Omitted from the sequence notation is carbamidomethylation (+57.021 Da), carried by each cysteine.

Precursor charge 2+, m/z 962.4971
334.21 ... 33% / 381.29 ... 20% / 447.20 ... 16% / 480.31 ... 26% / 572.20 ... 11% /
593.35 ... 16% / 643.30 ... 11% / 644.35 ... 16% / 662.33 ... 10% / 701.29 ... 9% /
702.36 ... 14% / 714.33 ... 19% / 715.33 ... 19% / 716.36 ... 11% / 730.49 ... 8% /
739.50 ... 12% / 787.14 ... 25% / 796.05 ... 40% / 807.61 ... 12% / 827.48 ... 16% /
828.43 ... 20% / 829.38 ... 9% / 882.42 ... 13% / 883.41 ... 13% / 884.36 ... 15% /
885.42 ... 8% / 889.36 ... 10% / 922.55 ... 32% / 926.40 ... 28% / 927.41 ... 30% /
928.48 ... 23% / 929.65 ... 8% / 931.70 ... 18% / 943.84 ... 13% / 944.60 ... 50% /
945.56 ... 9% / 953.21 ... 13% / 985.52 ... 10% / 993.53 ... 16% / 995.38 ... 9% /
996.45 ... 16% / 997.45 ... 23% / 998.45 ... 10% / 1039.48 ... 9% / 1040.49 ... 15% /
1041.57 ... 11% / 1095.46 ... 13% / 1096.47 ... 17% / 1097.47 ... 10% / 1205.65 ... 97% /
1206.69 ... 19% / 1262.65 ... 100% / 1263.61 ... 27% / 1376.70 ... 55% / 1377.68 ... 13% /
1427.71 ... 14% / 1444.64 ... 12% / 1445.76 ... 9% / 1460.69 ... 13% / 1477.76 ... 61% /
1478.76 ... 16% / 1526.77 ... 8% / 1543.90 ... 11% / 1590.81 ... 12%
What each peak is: y(3) +YAK 381.29 | y(4) +V 480.31 | y(5) +I 593.35 | y(7) +TL 807.61 | y(8) +D 922.55 | y(9) +A 993.53 | y(11) +PD 1205.65 | y(12) +G 1262.65 | y(13) +N 1376.70 | y(14) +T 1477.76 | y(14)^2 739.50 | y(15) +I 1590.81 | y(15)^2 796.05 | b(2) +FW 334.21 | b(3) +I 447.20 | b(5) +TN 662.33 | b(13) 1444.64 | b(14) +V 1543.90 | b(5)-H2O 644.35 | b(6)-H2O 701.29 | b(6)-NH3 702.36 | b(9)-NH3 985.52 | b(13)-NH3 1427.71 | b(14)-NH3 1526.77 | y(11) M+1 1206.69 | y(12) M+1 1263.61 | y(13) M+1 1377.68 | b(13) M+1 1445.76 | y(14) M+1 1478.76
Ranked matches:
  FWITNGPDADTLIVYAK (very high)
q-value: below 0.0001 | Measured neutral mass: 1922.980 Da

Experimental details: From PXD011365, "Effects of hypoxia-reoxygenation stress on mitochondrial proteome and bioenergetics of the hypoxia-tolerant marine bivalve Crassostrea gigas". This one is from Magallana gigas. Experimental condition: material: gill mitochondria; extract: phosphoprotein-enriched mitochondrial proteins. The digesting enzyme was trypsin. MS2 resolution: low (0.5 m/z tolerance).